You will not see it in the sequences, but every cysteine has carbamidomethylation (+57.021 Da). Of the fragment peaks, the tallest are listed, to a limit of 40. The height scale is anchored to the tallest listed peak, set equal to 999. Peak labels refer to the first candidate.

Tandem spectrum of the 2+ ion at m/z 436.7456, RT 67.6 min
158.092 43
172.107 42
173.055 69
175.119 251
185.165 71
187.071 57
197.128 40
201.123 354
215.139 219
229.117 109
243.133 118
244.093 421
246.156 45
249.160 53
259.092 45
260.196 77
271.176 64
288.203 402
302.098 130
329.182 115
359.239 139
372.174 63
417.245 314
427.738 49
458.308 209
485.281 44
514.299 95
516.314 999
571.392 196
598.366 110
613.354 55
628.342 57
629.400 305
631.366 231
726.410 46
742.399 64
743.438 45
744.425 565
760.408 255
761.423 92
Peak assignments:
mz,ion
175.12,y1+ +R
288.20,y2+ +L
417.25,y3+ +E
516.31,y4+ +V
629.40,y5+ +I
744.43,y6+ +D
244.09,b3+ +GAD
158.09,y1-NH3+
271.18,y2-NH3+
726.41,y6-H2O+
427.74,parent-H2O++
187.07,AD internal
201.12,DI-CO internal
215.14,EL-CO internal
229.12,DI internal
243.13,EL internal
Call: GADIVELR
Conf.: secure, 99%
Modified residues: none
Precursor error: +0.4 ppm
Cleavages seen: 6 of 7
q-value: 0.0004
From protein: 3-dehydroquinate dehydratase (aroD, O66440)
Location: 23-30
Precursor neutral mass: 871.477 Da

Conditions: The biological source of the sample is Aquifex aeolicus. Recorded for this sample: strain: VF5; material: cells; medium: SME mineral medium with thiosulfate under H2/CO2; time: late exponential phase; extract: total protein extract (5% SDS), S-Trap digestion. enzyme=trypsin. The instrument was Q Exactive, and the fragmentation method was HCD.